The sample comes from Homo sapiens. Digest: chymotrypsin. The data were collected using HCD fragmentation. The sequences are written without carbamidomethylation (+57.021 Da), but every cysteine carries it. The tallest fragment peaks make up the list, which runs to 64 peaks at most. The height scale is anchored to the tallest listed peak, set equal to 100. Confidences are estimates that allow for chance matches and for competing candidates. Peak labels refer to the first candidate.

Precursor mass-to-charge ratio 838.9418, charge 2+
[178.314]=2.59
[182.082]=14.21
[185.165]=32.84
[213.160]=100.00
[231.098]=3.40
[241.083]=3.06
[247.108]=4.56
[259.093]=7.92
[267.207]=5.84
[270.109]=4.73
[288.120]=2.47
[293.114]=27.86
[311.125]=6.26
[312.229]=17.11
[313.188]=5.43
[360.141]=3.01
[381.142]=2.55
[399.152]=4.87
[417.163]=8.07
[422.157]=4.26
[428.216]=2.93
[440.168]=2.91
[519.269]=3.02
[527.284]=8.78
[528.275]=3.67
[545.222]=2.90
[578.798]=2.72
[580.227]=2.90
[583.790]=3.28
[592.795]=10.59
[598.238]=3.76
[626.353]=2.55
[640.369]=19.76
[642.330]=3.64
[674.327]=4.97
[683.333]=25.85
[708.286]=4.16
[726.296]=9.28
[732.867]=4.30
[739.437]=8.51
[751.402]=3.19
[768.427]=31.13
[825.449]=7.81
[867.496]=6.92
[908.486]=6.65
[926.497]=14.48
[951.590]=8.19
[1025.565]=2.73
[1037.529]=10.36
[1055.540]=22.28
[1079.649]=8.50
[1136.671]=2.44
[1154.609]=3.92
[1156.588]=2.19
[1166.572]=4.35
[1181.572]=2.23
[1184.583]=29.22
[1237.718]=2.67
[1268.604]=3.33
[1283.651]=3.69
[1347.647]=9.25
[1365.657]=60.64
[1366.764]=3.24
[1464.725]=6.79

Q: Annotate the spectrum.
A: 182.082 (y1) | 311.125 (y2) | 440.168 (y3) | 598.238 (y5) | 726.296 (y6) | 1181.572 (y10) | 1268.604 (y11) | 1365.657 (y12) | 683.333 (y12^2) | 1464.725 (y13) | 732.867 (y13^2) | 213.160 (b2) | 312.229 (b3) | 739.437 (b7) | 951.590 (b9) | 1079.649 (b10) | 1136.671 (b11) | 1237.718 (b12) | 1366.764 (b13) | 293.114 (y2-18) | 422.157 (y3-18) | 580.227 (y5-18) | 708.286 (y6-18) | 1347.647 (y12-18) | 674.327 (y12-18^2) | 185.165 (a2) | 231.098 (TE internal) | 241.083 (EE-18 internal) | 259.093 (EE internal) | 270.109 (GTE-18 internal) | 288.120 (GTE internal) | 313.188 (PSK internal) | 360.141 (TEE internal) | 417.163 (GTEE internal) | 428.216 (PSKD internal) | 527.284 (PSKDV internal) | 640.369 (PSKDVL internal)

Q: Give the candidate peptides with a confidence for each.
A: VLVPSKDVLQGTEEY - firm, 99%

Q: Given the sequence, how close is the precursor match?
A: The mass error is +1.3 ppm, as the calculated m/z is 838.9407.

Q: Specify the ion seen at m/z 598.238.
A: m/z 598.238 represents y5, namely the last 5 residues (GTEEY), charge 1+.

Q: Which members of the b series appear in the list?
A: b2, b3, b7, b9, b10, b11, b12 and b13.

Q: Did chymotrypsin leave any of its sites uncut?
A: Yes, 2; the enzyme did not cut after L2 and L9.